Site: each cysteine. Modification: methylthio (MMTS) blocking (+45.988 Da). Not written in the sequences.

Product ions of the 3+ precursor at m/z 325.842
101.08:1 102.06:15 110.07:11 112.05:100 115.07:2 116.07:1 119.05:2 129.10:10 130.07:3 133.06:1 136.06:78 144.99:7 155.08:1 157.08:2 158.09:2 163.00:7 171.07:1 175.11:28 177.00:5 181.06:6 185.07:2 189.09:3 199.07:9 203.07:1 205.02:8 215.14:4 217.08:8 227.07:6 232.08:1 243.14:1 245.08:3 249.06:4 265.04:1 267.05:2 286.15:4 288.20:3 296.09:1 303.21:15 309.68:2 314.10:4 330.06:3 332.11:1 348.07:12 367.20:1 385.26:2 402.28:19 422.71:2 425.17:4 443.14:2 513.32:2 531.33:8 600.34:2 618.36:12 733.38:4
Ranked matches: {"IEDSEVKR": "firm, 99%"}
Calculated mass: 974.5033 Da; Explained intensity: 16%; Backbone bonds with an ion: 4 of 7; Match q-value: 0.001
Ions assigned: imm(E) = 102.06, a2+ = 215.14, y5++ = 309.68, y3-NH3+ = 385.26, y3+ = 402.28, y7-H2O++ = 422.71, y4-H2O+ = 513.32, y4+ = 531.33, y5-H2O+ = 600.34, y5+ = 618.36, y6+ = 733.38

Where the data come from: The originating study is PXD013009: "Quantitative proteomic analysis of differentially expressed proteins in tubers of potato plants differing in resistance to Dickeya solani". Sample source (organism): Solanum tuberosum. Proteins were cut into peptides with trypsin. Acquired on Q Exactive.